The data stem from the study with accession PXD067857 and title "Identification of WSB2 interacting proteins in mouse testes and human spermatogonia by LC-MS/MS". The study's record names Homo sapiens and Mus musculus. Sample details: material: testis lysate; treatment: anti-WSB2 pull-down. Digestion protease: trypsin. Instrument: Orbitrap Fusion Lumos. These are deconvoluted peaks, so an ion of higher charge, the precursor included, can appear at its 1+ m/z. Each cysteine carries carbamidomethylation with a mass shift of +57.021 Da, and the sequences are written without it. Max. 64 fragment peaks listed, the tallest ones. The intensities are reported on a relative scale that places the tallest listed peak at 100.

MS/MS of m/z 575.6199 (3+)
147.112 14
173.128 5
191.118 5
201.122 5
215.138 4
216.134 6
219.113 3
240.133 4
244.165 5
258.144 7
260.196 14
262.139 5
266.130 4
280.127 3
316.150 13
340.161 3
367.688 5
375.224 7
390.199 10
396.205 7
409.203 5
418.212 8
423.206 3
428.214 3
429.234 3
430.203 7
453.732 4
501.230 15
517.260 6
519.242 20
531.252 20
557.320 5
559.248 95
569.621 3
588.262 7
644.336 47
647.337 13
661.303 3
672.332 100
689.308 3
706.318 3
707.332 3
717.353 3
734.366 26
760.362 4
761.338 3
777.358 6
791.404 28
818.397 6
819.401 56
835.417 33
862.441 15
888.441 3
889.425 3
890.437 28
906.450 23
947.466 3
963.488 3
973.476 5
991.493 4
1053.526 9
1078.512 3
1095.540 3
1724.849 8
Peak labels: 147.11 (y_1) | 390.20 (y_3) | 519.24 (y_4) | 647.34 (y_5) | 734.37 (y_6) | 367.69 (y_6++) | 835.42 (y_7) | 418.21 (y_7++) | 906.45 (y_8) | 453.73 (y_8++) | 1053.53 (y_9) | 430.20 (b_4) | 559.25 (b_5) | 280.13 (b_5++) | 672.33 (b_6) | 819.40 (b_7) | 890.44 (b_8) | 991.49 (b_9) | 1078.51 (b_10) | 258.14 (y_2-H2O) | 501.23 (y_4-H2O) | 818.40 (y_7-NH3) | 409.20 (y_7-H2O++) | 888.44 (y_8-H2O) | 889.43 (y_8-NH3) | 973.48 (b_9-H2O) | 531.25 (b_10-NH3++) | 644.34 (a_6) | 791.40 (a_7) | 862.44 (a_8) | 963.49 (a_9) | 569.62 (parent-H2O+++) | 1724.85 (parent) | 191.12 (internal-FA-CO) | 216.13 (internal-SK) | 219.11 (internal-FA)
Top candidate: ASRDEIFATSKENEK
Match confidence: 99%
PTMs: none
Matched intensity: 83%
Bonds covered: 10 of 14
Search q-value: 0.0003
Taxon: Mus musculus
Measured neutral mass: 1723.838 Da
Stretches of unproven order: A1-D4, N13-E14